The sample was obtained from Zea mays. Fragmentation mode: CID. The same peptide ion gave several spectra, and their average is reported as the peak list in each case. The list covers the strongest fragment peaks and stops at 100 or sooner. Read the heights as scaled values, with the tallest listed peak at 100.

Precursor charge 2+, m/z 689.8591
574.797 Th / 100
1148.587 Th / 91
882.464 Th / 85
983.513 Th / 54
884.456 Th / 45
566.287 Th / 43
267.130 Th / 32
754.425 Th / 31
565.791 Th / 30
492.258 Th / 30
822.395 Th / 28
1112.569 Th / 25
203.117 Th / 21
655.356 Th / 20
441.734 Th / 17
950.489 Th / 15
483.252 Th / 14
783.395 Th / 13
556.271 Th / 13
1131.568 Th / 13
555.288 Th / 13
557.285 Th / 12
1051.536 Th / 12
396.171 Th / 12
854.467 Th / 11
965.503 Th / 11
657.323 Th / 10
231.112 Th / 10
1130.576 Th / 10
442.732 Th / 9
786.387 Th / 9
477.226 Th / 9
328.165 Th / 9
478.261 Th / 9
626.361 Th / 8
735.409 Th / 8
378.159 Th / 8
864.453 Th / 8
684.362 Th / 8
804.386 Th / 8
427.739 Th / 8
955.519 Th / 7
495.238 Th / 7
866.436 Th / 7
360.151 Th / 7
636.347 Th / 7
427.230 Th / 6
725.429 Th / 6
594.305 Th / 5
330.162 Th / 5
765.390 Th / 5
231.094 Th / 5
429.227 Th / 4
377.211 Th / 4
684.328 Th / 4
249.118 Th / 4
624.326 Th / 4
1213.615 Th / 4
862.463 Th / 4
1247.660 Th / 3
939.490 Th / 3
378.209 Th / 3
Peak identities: 267.130 [y2] | 396.171 [y3] | 495.238 [y4] | 594.305 [y5] | 822.395 [y7] | 950.489 [y8] | 1051.536 [y9] | 1148.587 [y10] | 574.797 [y10^2] | 1247.660 [y11] | 624.326 [y11^2] | 231.112 [b2] | 328.165 [b3] | 884.456 [b8] | 442.732 [b8^2] | 1112.569 [b10] | 1213.615 [b11] | 249.118 [y2-18] | 378.159 [y3-18] | 477.226 [y4-18] | 804.386 [y7-18] | 1130.576 [y10-18] | 1131.568 [y10-17] | 565.791 [y10-18^2] | 566.287 [y10-17^2] | 636.347 [b6-18] | 203.117 [a2] | 231.094 [internal ET] | 330.162 [internal VET] | 427.230 [internal PMVV] | 429.227 [internal VVET] | 555.288 [internal PTKPM] | 556.271 [internal PMVVE] | 657.323 [internal PMVVET]
Proposed peptide: MVPTKPMVVETF [secure]
Calculated mass: 1377.7036 Da | Protein's organism: Zea mays | Residues whose order the peaks leave open: P6-M7